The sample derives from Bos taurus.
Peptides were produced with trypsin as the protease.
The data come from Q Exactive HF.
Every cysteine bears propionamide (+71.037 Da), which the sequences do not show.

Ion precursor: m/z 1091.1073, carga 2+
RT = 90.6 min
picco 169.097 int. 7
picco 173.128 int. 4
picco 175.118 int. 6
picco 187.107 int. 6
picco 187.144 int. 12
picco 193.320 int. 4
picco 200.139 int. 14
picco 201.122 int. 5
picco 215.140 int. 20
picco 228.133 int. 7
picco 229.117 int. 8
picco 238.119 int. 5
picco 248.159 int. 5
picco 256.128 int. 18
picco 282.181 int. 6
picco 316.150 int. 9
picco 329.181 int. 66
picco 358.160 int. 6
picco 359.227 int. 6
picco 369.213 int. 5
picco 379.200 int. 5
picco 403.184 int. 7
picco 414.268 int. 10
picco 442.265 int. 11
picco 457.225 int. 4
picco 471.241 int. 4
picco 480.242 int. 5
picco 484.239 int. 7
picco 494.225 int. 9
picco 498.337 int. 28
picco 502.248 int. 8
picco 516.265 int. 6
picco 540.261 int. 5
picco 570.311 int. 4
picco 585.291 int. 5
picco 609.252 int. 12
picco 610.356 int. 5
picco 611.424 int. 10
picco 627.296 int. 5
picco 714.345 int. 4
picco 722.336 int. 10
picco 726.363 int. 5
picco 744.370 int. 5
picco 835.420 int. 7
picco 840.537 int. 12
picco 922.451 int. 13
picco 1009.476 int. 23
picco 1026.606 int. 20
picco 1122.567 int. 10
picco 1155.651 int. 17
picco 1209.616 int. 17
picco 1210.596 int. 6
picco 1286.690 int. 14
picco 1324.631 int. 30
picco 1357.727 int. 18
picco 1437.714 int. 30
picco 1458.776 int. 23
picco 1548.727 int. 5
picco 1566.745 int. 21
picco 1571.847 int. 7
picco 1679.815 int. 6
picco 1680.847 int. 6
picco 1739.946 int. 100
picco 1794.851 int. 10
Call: TLNIPALTAMEWTQLPLLR
Confidence: 99%
Precursor error: -1.2 ppm; Cleavages seen: 13 of 18; Protein: SCARB2 protein (SCARB2, A6QQP4); Species: Bos taurus; Observed mass: 2180.200 Da
Annotation: 1739.946 -> y15, 329.181 -> b3, 498.337 -> y4, 1458.776 -> y12, 1026.606 -> y8, 215.140 -> b2, 1357.727 -> y11, 1155.651 -> y9, 200.139 -> internal LN-CO, 1286.690 -> y10, 840.537 -> y7, 187.144 -> a2, 442.265 -> b4, 611.424 -> y5, 414.268 -> a4, 228.133 -> internal LN, 169.097 -> internal PA, 1571.847 -> y13, 175.118 -> y1, 282.181 -> internal IPA, 610.356 -> b6